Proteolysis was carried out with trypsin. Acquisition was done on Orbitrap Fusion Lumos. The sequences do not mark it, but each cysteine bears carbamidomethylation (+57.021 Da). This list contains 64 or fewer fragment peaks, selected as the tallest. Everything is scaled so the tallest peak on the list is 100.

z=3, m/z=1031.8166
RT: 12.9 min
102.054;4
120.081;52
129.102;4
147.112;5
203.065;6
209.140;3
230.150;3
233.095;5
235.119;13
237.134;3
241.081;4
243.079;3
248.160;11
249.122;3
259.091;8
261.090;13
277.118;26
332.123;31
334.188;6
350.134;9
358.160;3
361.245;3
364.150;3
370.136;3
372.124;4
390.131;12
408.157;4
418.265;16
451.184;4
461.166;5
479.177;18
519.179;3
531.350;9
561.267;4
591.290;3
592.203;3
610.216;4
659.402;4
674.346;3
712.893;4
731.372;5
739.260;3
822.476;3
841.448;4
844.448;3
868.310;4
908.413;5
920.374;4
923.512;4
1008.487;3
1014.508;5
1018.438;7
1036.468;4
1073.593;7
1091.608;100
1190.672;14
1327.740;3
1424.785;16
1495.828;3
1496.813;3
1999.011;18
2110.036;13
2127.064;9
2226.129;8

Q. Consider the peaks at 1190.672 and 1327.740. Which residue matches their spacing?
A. The spacing comes out at 137.068. That corresponds to histidine (H), residue mass 137.059.

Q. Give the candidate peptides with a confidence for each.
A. {"DSFEMEEVQSTEGEAPHVPATYQLGLTK": "secure, 99%"}

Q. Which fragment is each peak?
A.
  1091.608 y10
  120.081 immonium F
  332.123 b3-18
  277.118 internal FE
  479.177 b4
  1999.011 y19
  418.265 y4
  1424.785 y13
  1190.672 y11
  2110.036 y20-17
  235.119 internal PH
  261.090 internal EM
  390.131 internal EME
  248.160 y2
  2127.064 y20
  350.134 b3
  531.350 y5
  2226.129 y21
  259.091 internal EE
  1073.593 y10-18
  203.065 b2
  334.188 internal PHV
  233.095 internal EM-28
  461.166 b4-18
  147.112 y1
  610.216 b5
  129.102 y1-18
  561.267 internal PATYQ
  241.081 internal EE-18
  372.124 internal EME-18
  659.402 y6
  408.157 internal FEM
  923.512 y8
  868.310 b7
  712.893 y13^2
  102.054 immonium E
  451.184 a4
  841.448 y16^2
  230.150 y2-18
  1495.828 y14
  249.122 internal FE-28
  361.245 y3
  674.346 internal PATYQL
  243.079 internal EM-18
  519.179 internal EMEE
  822.476 y7
  1327.740 y12
  592.203 b5-18
  364.150 internal SFE
  237.134 internal HV
  739.260 b6
  209.140 internal HV-28
  358.160 internal EEV

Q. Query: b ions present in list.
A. b2, b3, b4, b5, b6 and b7.